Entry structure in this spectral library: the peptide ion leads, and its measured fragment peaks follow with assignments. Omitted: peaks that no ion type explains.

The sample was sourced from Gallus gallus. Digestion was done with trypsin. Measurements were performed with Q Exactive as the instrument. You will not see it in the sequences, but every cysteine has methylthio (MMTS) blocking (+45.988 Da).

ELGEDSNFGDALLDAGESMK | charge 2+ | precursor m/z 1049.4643
1669.715, 193 y16
1554.697, 182 y15
1353.639, 548 y13
1206.566, 999 y12
1149.536, 173 y11
1034.525, 397 y10
963.484, 308 y9
874.352, 268 b8-H2O
850.397, 549 y8
737.313, 779 y7
622.286, 678 y6
613.252, 91 b6-H2O
551.250, 353 y5
526.214, 141 b5-H2O
494.227, 118 y4
411.187, 84 b4-H2O
389.133, 79 int. GEDS
365.184, 310 y3
357.174, 83 int. GDAL
317.108, 85 int. DSN
302.099, 274 int. GED
300.155, 99 b3
284.087, 158 int. GED-H2O
278.154, 113 y2
243.134, 124 b2
227.176, 65 int. LL
225.124, 275 b2-H2O
215.138, 398 a2
187.071, 426 int. GE
147.113, 234 y1
130.084, 57 y1-NH3
120.081, 224 imm F
104.053, 71 imm M
102.055, 211 a1
Certainty: 0.99